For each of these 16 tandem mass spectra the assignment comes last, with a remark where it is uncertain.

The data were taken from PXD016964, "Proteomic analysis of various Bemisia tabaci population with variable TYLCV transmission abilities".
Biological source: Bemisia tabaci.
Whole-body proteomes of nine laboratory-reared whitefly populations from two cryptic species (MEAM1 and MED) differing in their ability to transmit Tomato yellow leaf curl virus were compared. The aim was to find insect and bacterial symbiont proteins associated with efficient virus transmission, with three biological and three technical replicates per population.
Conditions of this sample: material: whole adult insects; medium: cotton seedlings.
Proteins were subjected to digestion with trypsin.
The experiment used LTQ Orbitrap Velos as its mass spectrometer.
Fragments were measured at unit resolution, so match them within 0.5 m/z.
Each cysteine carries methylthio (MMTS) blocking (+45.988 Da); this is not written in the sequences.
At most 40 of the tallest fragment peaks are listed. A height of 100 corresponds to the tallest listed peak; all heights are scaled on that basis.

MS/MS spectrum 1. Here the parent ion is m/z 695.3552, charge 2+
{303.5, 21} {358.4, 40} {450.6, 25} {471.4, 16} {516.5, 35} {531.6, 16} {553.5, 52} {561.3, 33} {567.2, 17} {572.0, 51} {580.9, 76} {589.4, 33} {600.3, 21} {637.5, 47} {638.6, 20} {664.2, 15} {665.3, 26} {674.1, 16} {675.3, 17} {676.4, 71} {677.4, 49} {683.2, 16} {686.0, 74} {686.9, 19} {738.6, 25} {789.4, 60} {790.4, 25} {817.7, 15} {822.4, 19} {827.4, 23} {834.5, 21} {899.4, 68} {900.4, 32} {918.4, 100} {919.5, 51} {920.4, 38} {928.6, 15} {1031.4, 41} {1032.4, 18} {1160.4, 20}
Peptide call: DIEIELDEEKR selected as M+1 (99%)
Peak identities:
  561.3 y4
  676.4 y5
  789.4 y6
  918.4 y7
  1031.4 y8
  516.5 y8++
  1160.4 y9
  580.9 y9++
  637.5 y10++
  471.4 b4
  600.3 b5
  686.0 parent-H2O++
  790.4 y6 M+1
  919.5 y7 M+1
  1032.4 y8 M+1

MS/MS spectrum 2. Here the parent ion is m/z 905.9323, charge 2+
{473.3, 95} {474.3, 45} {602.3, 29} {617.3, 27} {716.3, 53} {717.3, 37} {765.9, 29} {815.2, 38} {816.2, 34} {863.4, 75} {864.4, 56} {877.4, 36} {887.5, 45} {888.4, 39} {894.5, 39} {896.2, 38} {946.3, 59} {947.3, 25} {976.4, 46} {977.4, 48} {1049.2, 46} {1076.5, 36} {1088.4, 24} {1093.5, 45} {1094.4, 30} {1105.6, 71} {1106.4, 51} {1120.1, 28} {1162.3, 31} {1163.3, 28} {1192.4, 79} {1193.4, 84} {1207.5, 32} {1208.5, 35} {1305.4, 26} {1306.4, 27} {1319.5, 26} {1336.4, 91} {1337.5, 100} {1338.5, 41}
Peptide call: LCQLLSEIFNEPDNK selected as M+2 (90%); or LCQLLSEIFN(+0.98)EPDNK selected as M+1 (10%)
Either deamidation, or the instrument picked a heavier isotope.
Peak identities (top candidate):
  473.3 y4
  602.3 y5
  716.3 y6
  863.4 y7
  976.4 y8
  1105.6 y9
  1192.4 y10
  1305.4 y11
  617.3 b5
  946.3 b8
  1093.5 b9
  1207.5 b10
  1336.4 b11
  1088.4 y9-NH3
  1319.5 b11-NH3
  896.2 parent-H2O++
  947.3 b8 M+1
  1094.4 b9 M+1
  1106.4 y9 M+1
  1306.4 y11 M+1

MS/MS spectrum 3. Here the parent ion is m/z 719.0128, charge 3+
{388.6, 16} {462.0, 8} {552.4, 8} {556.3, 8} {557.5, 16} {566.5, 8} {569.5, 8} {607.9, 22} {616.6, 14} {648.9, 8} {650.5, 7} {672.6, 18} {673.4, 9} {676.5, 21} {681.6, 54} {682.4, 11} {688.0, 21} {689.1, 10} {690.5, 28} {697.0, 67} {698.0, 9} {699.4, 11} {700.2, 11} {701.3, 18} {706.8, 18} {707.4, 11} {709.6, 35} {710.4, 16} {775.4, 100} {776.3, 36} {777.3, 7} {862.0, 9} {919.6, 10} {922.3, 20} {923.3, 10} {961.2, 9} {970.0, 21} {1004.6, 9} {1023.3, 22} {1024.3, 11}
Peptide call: TNTDGSKEQGITFPSGQMQK selected as M+1 (90%)
Peak identities:
  775.4 y7
  922.3 y8
  1023.3 y9
  556.3 y15+++
  862.0 y16++
  919.6 y17++
  970.0 y18++
  566.5 b11++
  616.6 b12++
  690.5 b13++
  1004.6 b19++
  776.3 y7 M+1
  923.3 y8 M+1
  1024.3 y9 M+1

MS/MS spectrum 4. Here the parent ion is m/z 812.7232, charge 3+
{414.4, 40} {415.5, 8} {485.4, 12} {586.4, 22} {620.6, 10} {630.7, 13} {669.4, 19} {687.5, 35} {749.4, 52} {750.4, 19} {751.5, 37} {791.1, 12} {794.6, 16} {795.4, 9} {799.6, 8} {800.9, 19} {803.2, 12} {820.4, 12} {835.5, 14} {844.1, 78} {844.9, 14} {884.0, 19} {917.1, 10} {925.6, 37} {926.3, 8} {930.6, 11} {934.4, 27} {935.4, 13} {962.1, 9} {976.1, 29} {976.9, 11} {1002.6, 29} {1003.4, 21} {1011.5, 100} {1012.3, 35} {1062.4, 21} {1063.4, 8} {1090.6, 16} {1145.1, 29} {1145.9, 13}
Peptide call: RVPMGQPSECEIQNAYTAPAVK selected as M+1 (99%)
Peak identities:
  414.4 y4
  485.4 y5
  586.4 y6
  749.4 y7
  820.4 y8
  934.4 y9
  1062.4 y10
  884.0 y16++
  1090.6 y20++
  669.4 b6
  630.7 b11++
  687.5 b12++
  751.5 b13++
  844.1 b15++
  925.6 b16++
  976.1 b17++
  1011.5 b18++
  1145.1 b21++
  1002.6 b18-H2O++
  415.5 y4 M+1
  750.4 y7 M+1
  935.4 y9 M+1
  1063.4 y10 M+1

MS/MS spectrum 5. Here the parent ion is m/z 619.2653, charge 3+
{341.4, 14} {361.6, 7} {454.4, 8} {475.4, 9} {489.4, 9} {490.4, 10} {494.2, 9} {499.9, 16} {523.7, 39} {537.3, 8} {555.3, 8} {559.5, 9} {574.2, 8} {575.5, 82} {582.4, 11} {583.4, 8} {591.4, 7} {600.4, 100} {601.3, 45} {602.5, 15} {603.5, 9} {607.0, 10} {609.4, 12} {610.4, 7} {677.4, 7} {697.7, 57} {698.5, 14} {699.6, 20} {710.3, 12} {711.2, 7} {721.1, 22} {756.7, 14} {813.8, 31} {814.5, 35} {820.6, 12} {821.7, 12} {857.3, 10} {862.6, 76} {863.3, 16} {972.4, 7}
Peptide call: MPWSMLHDFSEAVCR selected as M+1 (99%)
Peak identities:
  494.2 y4
  710.3 y6
  857.3 y7
  972.4 y8
  555.3 y9++
  677.4 y11++
  721.1 y12++
  813.8 y13++
  862.6 y14++
  575.5 y14+++
  499.9 b8++
  711.2 y6 M+1

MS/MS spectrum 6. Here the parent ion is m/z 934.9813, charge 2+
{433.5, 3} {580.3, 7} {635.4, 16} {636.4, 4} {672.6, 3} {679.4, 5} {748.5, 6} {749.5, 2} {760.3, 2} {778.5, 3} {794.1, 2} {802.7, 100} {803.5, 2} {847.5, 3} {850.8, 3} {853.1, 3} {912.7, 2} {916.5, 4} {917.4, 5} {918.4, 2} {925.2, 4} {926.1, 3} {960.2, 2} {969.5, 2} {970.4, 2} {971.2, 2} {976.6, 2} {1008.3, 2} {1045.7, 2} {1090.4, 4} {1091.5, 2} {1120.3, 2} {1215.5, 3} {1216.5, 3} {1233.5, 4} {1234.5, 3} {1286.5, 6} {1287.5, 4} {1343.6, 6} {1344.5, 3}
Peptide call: YTPYGPVNEVLPYLSR selected as M+1 (99%)
Peak identities:
  635.4 y5
  748.5 y6
  847.5 y7
  976.6 y8
  1090.4 y9
  1286.5 y11
  1343.6 y12
  802.7 y14++
  853.1 y15++
  679.4 b6
  778.5 b7
  1233.5 b11
  760.3 b7-H2O
  1215.5 b11-H2O
  1216.5 b11-NH3
  636.4 y5 M+1
  749.5 y6 M+1
  1091.5 y9 M+1
  1234.5 b11 M+1
  1287.5 y11 M+1
  1344.5 y12 M+1

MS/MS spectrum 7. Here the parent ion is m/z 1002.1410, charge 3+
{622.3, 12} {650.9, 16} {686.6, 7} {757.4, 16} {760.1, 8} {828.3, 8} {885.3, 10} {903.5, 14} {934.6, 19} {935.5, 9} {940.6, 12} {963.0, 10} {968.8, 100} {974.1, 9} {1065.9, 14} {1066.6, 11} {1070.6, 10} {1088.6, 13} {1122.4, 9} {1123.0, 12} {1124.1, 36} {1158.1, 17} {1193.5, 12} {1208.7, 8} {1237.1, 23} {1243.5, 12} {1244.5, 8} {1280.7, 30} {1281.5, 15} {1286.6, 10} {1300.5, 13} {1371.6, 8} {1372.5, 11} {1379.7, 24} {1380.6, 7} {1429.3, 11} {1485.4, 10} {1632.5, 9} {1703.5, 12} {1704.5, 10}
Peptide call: DQMENPIGGDLSDIFAGPFNQPDLWVK selected as M+1 (90%)
Peak identities:
  757.4 y6
  1243.5 y10
  622.3 y10++
  1300.5 y11
  650.9 y11++
  1371.6 y12
  760.1 y13++
  974.1 y17++
  1088.6 y20++
  1193.5 y22++
  828.3 b7
  1372.5 b13
  1485.4 b14
  1632.5 b15
  1703.5 b16
  1124.1 b21++
  1286.6 b24++
  1379.7 b25++
  1429.3 b26++
  885.3 y7 or b8
  1244.5 y10 M+1
  1704.5 b16 M+1

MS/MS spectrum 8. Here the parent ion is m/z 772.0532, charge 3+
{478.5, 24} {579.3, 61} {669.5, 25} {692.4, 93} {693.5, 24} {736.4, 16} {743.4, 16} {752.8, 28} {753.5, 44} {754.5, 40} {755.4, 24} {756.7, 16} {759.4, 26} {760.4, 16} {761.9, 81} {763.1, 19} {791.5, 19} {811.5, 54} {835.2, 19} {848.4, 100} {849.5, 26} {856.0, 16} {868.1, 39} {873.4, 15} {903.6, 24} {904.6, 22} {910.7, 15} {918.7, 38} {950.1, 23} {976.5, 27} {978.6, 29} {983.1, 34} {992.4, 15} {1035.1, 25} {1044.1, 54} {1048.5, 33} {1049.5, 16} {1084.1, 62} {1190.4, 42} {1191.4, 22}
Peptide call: LLMGPDFTEDAFQGVLTM(+15.99)LAK selected as M+1 (99%)
Peak identities:
  579.3 y5
  692.4 y6
  791.5 y7
  848.4 y8
  976.5 y9
  950.1 y17++
  978.6 y18++
  1044.1 y19++
  1190.4 b11
  669.5 b12++
  761.9 b14++
  811.5 b15++
  868.1 b16++
  918.7 b17++
  992.4 b18++
  1048.5 b19++
  1084.1 b20++
  1035.1 y19-H2O++
  752.8 b14-H2O++
  983.1 b18-H2O++
  693.5 y6 M+1
  849.5 y8 M+1
  1191.4 b11 M+1

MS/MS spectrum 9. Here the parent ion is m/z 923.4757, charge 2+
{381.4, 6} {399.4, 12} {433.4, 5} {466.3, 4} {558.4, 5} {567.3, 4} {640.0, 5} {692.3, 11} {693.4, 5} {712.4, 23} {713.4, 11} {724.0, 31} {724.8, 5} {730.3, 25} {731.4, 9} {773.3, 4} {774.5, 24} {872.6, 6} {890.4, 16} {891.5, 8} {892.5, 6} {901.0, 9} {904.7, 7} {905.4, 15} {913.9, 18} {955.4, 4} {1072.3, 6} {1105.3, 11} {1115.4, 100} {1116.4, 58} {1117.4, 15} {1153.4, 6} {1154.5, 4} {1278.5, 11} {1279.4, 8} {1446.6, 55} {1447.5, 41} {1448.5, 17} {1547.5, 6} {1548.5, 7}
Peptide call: TPVTPAYPQPTPEYGVK selected as M+1 (99%)
Peak identities:
  466.3 y4
  692.3 y6
  890.4 y8
  1115.4 y10
  558.4 y10++
  1278.5 y11
  640.0 y11++
  1446.6 y13
  724.0 y13++
  1547.5 y14
  774.5 y14++
  567.3 b6
  730.3 b7
  955.4 b9
  1153.4 b11
  712.4 b7-H2O
  913.9 parent-H2O++
  693.4 y6 M+1
  713.4 b7-H2O M+1
  731.4 b7 M+1
  891.5 y8 M+1
  1116.4 y10 M+1
  1154.5 b11 M+1
  1279.4 y11 M+1
  1447.5 y13 M+1
  1548.5 y14 M+1

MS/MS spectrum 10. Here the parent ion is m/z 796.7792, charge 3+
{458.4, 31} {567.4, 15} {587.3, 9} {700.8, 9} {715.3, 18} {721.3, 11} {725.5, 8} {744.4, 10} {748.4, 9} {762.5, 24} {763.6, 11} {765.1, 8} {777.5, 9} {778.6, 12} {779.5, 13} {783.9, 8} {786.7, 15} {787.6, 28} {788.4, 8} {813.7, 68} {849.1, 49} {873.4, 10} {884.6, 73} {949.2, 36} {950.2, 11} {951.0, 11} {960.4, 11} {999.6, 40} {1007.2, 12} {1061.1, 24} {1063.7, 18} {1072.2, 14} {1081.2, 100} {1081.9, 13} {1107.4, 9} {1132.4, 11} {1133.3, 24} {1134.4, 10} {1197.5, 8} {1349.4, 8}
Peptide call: IIYTEAAPKPIGPYSQAVLIDK selected as M+1 (99%)
Peak identities:
  587.3 y5
  786.7 y7
  873.4 y8
  567.4 y10++
  700.8 y13++
  765.1 y14++
  813.7 y15++
  849.1 y16++
  884.6 y17++
  949.2 y18++
  999.6 y19++
  1081.2 y20++
  721.3 y20+++
  762.5 b7
  1007.2 b19++
  1063.7 b20++
  1072.2 y20-H2O++
  744.4 b7-H2O
  763.6 b7 M+1

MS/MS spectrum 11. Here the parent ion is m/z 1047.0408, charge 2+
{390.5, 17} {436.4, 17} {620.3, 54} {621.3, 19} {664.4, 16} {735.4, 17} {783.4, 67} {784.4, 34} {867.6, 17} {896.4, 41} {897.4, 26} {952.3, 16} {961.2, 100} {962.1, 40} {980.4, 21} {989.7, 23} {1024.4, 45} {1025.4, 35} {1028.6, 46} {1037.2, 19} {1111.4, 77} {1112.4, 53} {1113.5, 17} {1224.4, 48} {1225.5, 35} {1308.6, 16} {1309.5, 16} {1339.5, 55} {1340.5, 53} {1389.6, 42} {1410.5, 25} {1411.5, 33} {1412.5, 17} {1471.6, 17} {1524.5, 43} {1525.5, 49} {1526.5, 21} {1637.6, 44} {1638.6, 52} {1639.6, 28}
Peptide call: IGPSVLNADLSQLYTESQR selected as M+2 (98%)
Peak identities:
  620.3 y5
  783.4 y6
  896.4 y7
  1024.4 y8
  1111.4 y9
  1224.4 y10
  1339.5 y11
  1410.5 y12
  1524.5 y13
  1637.6 y14
  961.2 y17++
  989.7 y18++
  867.6 b9
  980.4 b10
  1308.6 b13
  1471.6 b14
  664.4 b7-NH3
  735.4 b8-NH3
  1037.2 parent-H2O++
  621.3 y5 M+1
  784.4 y6 M+1
  897.4 y7 M+1
  1025.4 y8 M+1
  1112.4 y9 M+1
  1225.5 y10 M+1
  1309.5 b13 M+1
  1340.5 y11 M+1
  1525.5 y13 M+1
  1638.6 y14 M+1

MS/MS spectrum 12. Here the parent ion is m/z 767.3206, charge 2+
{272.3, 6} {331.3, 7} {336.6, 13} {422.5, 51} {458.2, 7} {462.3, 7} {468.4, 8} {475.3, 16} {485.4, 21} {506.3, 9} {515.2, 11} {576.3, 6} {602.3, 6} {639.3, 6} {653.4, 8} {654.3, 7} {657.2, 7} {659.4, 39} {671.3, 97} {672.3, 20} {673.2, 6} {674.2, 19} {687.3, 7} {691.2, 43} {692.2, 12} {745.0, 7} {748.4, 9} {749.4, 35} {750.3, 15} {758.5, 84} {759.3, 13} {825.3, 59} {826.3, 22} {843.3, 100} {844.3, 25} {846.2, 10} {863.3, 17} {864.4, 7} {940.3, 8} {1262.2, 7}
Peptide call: SENMNN(+0.98)GDGEGRPR (99%)
Peak identities:
  272.3 y2
  485.4 y4
  671.3 y6
  843.3 y8
  422.5 y8++
  602.3 y11++
  659.4 y12++
  331.3 b3
  462.3 b4
  576.3 b5
  691.2 b6
  748.4 b7
  863.3 b8
  468.4 y4-NH3
  653.4 y6-H2O
  940.3 y9-H2O
  674.2 b6-NH3
  846.2 b8-NH3
  758.5 parent-H2O++
  672.3 y6 M+1
  692.2 b6 M+1
  844.3 y8 M+1
  864.4 b8 M+1

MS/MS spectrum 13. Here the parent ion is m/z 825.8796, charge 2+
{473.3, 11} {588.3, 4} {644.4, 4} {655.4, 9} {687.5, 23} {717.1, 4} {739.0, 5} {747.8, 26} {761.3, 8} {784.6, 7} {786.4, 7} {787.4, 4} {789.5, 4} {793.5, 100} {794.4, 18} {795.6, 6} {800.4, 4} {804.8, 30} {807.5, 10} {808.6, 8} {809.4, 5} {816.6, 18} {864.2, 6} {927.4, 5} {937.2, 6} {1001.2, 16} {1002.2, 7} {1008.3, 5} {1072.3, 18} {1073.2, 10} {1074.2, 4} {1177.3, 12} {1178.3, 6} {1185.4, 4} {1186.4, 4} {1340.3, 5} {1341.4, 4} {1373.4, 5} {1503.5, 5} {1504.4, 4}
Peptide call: YLSTLAHM(+15.99)EDYYK selected as M+1 (99%)
Peak identities:
  588.3 y4
  717.1 y5
  864.2 y6
  1001.2 y7
  1072.3 y8
  1185.4 y9
  1373.4 y11
  687.5 y11++
  786.4 b7
  1177.3 b10
  1340.3 b11
  1503.5 b12
  816.6 parent-H2O++
  787.4 b7 M+1
  1002.2 y7 M+1
  1073.2 y8 M+1
  1178.3 b10 M+1
  1341.4 b11 M+1
  1504.4 b12 M+1

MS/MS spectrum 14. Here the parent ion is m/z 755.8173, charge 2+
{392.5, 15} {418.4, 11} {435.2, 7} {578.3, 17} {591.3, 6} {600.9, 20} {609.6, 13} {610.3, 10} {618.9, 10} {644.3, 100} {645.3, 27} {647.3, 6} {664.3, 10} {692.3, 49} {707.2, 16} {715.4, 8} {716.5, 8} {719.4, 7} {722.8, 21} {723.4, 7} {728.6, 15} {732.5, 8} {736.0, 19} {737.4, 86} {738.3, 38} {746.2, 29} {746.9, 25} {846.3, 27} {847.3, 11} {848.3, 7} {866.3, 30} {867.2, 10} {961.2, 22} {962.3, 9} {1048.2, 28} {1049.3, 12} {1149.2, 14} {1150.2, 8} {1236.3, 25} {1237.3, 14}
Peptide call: WSSTSDSDPEGGER selected as M+1 (90%)
Peak identities:
  644.3 y6
  846.3 y8
  961.2 y9
  1048.2 y10
  1236.3 y12
  618.9 y12++
  664.3 b6
  866.3 b8
  1149.2 y11 or b11
  746.2 parent-H2O++
  645.3 y6 M+1
  847.3 y8 M+1
  867.2 b8 M+1
  962.3 y9 M+1
  1049.3 y10 M+1
  1237.3 y12 M+1

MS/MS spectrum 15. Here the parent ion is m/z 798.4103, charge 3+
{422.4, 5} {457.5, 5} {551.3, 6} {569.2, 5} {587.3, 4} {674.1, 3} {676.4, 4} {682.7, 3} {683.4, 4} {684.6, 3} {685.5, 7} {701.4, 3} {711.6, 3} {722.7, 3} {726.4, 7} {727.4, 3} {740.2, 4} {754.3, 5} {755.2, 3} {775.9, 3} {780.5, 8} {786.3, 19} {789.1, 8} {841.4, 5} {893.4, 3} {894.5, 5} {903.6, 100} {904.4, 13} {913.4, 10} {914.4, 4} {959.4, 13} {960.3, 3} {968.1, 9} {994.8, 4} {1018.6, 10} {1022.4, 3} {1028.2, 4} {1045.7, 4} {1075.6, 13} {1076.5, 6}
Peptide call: EINTEPNSRPIIDPDVNPLMK selected as M+1 (99%)
Peak identities:
  701.4 y6
  913.4 y8
  676.4 y12++
  903.6 y16++
  968.1 y17++
  1018.6 y18++
  1075.6 y19++
  587.3 b5
  740.2 b13++
  569.2 b5-H2O
  789.1 b14++ or y14-H2O++
  959.4 y17-NH3++ or y17-H2O++
  914.4 y8 M+1

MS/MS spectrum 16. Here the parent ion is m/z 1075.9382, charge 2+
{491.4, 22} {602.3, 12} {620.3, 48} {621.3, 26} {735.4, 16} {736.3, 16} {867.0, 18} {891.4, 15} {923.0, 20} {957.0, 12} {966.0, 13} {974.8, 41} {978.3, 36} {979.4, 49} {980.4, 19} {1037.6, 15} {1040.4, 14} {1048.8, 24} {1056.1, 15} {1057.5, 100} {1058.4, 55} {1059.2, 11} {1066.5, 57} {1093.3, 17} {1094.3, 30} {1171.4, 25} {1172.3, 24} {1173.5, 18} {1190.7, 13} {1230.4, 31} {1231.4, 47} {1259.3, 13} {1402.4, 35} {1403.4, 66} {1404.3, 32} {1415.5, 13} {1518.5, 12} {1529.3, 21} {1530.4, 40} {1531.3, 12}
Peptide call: SNSQN(+0.98)TDGDHDSGVDESTQR selected as M+1 (30%); or SN(+0.98)SQNTDGDHDSGVDESTQR selected as M+1 (25%); or SNSQ(+0.98)NTDGDHDSGVDESTQR selected as M+1 (20%); or SNSQNTDGDHDSGVDESTQR selected as M+2 (15%)
Either deamidation, or the instrument picked a heavier isotope.
Peak identities (top candidate):
  620.3 y5
  735.4 y6
  891.4 y8
  978.3 y9
  1093.3 y10
  1230.4 y11
  1402.4 y13
  974.8 y18++
  1259.3 b12
  1415.5 b14
  1530.4 b15
  1066.5 parent-H2O++
  1531.3 b15 M+1